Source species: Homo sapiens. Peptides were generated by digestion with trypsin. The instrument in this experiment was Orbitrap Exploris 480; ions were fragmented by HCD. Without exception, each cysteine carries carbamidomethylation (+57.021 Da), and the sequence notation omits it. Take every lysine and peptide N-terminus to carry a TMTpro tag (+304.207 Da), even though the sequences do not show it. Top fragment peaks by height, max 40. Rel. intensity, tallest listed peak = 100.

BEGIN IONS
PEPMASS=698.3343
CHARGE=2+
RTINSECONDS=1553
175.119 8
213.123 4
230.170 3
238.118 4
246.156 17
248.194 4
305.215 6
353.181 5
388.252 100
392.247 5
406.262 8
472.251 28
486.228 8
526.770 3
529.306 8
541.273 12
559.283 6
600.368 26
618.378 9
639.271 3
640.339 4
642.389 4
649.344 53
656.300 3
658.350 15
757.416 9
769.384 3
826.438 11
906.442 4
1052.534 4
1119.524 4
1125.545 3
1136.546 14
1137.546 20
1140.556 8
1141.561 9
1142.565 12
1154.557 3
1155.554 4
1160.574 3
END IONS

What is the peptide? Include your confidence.
SHLDS[Phospho]PEAR
Confidence in the match: 99%

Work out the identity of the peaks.
y1+ 175.119; y2+ 246.156; whole tag 305.215; b1+ 392.247; y4+ 472.251; b7-H3PO4++ 526.770; b2+ 529.306; y5-H3PO4+ 541.273; b3+ 642.389; p-H3PO4++ 649.344; y6-H3PO4+ 656.300; b4+ 757.416; y7-H3PO4+ 769.384; b5-H3PO4+ 826.438; y8-H3PO4+ 906.442; b7-H3PO4+ 1052.534

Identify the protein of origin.
RNA-binding protein 42 (RBM42, Q9BTD8), residues 131 to 139.

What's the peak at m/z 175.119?
The signal at m/z 175.119 corresponds to y1+, namely the last residue (R), charge 1+.

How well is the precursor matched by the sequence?
By calculation the m/z is 698.3331, which means an error of +1.8 ppm.